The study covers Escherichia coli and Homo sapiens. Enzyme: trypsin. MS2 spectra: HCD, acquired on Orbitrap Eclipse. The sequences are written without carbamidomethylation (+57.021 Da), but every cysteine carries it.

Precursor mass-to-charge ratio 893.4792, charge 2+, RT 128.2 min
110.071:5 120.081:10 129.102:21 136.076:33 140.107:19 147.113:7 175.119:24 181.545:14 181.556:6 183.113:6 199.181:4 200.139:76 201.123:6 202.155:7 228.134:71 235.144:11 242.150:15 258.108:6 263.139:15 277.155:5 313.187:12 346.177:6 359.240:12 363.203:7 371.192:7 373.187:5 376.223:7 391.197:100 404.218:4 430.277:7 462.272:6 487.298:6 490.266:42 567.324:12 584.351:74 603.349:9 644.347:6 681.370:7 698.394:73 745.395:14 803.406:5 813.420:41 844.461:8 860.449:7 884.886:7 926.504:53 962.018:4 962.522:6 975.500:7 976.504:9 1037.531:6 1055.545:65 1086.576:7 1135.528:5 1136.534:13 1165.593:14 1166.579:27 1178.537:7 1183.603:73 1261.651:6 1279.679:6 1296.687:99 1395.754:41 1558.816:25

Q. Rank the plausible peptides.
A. NIYVLQELDNPGAK(prop)R
ID confidence: probable, 90%

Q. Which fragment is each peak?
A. 175.119 -> y1+; 359.240 -> y2+; 430.277 -> y3+; 487.298 -> y4+; 584.351 -> y5+; 698.394 -> y6+; 813.420 -> y7+; 926.504 -> y8+; 1055.545 -> y9+; 1183.603 -> y10+; 1296.687 -> y11+; 1395.754 -> y12+; 1558.816 -> y13+; 228.134 -> b2+; 391.197 -> b3+; 490.266 -> b4+; 603.349 -> b5+; 860.449 -> b7+; 567.324 -> y5-NH3+; 681.370 -> y6-NH3+; 1037.531 -> y9-H2O+; 1165.593 -> y10-H2O+; 1166.579 -> y10-NH3+; 373.187 -> b3-H2O+; 200.139 -> a2+; 363.203 -> a3+; 462.272 -> a4+; 235.144 -> int YV-CO; 242.150 -> int LQ; 258.108 -> int QE; 263.139 -> int YV; 277.155 -> int IY; 313.187 -> int GAK(prop); 371.192 -> int LQE; 376.223 -> int IYV; 136.076 -> imm. Y

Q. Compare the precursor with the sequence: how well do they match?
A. The error is +1.0 ppm relative to the theoretical m/z of 893.4783.

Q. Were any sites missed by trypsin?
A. Count: 0.

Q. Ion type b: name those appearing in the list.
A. b2, b3, b4, b5 and b7.